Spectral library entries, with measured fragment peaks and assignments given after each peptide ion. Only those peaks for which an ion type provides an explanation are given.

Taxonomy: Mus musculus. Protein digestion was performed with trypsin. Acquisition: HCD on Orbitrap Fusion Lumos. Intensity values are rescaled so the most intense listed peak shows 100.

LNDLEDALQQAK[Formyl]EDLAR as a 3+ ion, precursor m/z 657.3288
BEGIN PEAKS
228.1324 17 = b_2
343.1595 27 = b_3
359.2385 32 = y_3
474.2646 30 = y_4
603.3073 71 = y_5
759.3942 84 = y_6
771.3484 26 = b_7
830.4323 82 = y_7
941.4673 26 = y_8-NH3
958.4880 100 = y_8
1086.5442 45 = y_9
END PEAKS
Certainty: 0.90

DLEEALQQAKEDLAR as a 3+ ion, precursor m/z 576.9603
BEGIN PEAKS
175.1180 8 = y_1
201.1220 100 = a_2
215.1380 5 = int(LE-CO)
229.1167 22 = b_2
243.1318 4 = int(LE)
259.0907 9 = int(EE)
312.1161 6 = int(EEA-H2O)
330.1274 12 = int(EEA)
358.1588 8 = b_3
359.2376 12 = y_3
457.2416 5 = y_4-NH3
474.2645 9 = y_4
520.7754 15 = y_9-H2O^2
521.2691 22 = y_9-NH3^2
586.3212 24 = y_10^2
603.3041 12 = y_5
621.8387 42 = y_11^2
677.3552 15 = y_12-H2O^2
686.3593 25 = y_12^2
731.4012 13 = y_6
741.8765 15 = y_13-H2O^2
750.8813 44 = y_13^2
802.4363 34 = y_7
912.4902 7 = y_8-H2O
913.4697 10 = y_8-NH3
930.4922 18 = y_8
1041.5258 8 = y_9-NH3
1058.5519 21 = y_9
END PEAKS
Certainty: 0.99